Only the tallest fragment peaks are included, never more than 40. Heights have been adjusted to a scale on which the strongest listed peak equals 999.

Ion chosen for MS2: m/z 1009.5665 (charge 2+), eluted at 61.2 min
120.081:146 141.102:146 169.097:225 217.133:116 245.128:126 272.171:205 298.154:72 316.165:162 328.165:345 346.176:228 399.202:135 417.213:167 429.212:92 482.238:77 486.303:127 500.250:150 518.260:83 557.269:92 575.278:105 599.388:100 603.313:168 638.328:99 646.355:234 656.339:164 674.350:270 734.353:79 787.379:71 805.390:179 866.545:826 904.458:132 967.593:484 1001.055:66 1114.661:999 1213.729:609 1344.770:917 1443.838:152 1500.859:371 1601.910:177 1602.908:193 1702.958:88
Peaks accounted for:
272.171	y2 +PR
486.303	y4 +TL
599.388	y5 +I
866.545	y8 +PGL
967.593	y9 +T
1114.661	y10 +F
1213.729	y11 +V
1344.770	y12 +M
1443.838	y13 +V
1500.859	y14 +G
1601.910	y15 +T
1702.958	y16 +T
169.097	b2 +AP
316.165	b3 +F
417.213	b4 +T
518.260	b5 +T
575.278	b6 +G
674.350	b7 +V
805.390	b8 +M
904.458	b9 +V
298.154	b3-H2O
399.202	b4-H2O
500.250	b5-H2O
557.269	b6-H2O
656.339	b7-H2O
787.379	b8-H2O
141.102	a2
646.355	a7
1001.055	p-NH3(2+)
217.133	PF-CO internal
245.128	PF internal
328.165	PFT-H2O internal
346.176	PFT internal
603.313	PFTTGV internal
120.081	immonium F
1602.908	y15 iso1
Call: APFTTGVMVFTPGLITLPR [0.99]
Modifications: none
Formula: C95H152N22O24S
Theoretical neutral mass: 2017.1071 Da
Error: +5.6 ppm
Cleavages seen: 13 of 18
Source protein: Trem-like transcript 2 protein (TREML2, Q5T2D2)
Position in protein: 159-177
Precursor neutral mass: 2017.118 Da
Order not fixed by the main ion series: A1-P2, P12-L14, T16-L17, P18-R19

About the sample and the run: Organism(s): Homo sapiens. Fragmentation type: HCD.